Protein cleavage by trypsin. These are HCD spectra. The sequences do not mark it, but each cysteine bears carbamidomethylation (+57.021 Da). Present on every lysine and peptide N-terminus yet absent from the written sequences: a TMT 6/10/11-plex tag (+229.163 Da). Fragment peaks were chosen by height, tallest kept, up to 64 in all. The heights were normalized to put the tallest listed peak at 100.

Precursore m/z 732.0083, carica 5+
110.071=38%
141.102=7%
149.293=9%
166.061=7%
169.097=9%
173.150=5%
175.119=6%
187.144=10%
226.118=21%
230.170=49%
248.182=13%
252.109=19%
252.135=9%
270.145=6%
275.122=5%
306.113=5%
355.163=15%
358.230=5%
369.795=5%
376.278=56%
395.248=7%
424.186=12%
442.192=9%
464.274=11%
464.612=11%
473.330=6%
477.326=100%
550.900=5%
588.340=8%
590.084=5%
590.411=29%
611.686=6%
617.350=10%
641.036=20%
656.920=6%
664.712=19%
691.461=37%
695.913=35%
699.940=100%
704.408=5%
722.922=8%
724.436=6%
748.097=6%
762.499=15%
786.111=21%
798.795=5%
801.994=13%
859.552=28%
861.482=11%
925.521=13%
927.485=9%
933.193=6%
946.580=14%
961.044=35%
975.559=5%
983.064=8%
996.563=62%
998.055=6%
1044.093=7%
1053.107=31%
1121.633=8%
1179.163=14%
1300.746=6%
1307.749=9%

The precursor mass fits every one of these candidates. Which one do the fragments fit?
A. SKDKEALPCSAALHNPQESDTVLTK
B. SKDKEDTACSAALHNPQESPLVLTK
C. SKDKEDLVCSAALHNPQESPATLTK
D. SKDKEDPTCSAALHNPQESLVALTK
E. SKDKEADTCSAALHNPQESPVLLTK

C - SKDKEDLVCSAALHNPQESPATLTK.

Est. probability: 99%
Fragment ions: immonium H (110.071), int(PA-CO) (141.102), int(PA) (169.097), int(PQ) (226.118), whole tag (230.170), int(HN) (252.109), int(PAT-H2O) (252.135), int(PAT) (270.145), int(PQE) (355.163), y1 (376.278), b3(2+) (395.248), b6(3+) (464.274), b6(3+) iso1 (464.612), y2 (477.326), b9(3+) (588.340), y3 (590.411), b10(3+) (617.350), b11(3+) (641.036), b12(3+) (664.712), y4 (691.461), b6(2+) (695.913), b14(3+) (748.097), y5 (762.499), b15(3+) (786.111), b8(2+) (801.994), y6 (859.552), b10(2+) (925.521), y7 (946.580), b11(2+) (961.044), b12(2+) (996.563), b13-H2O(2+) (1044.093), b13(2+) (1053.107), b14(2+) (1121.633), y10 (1300.746)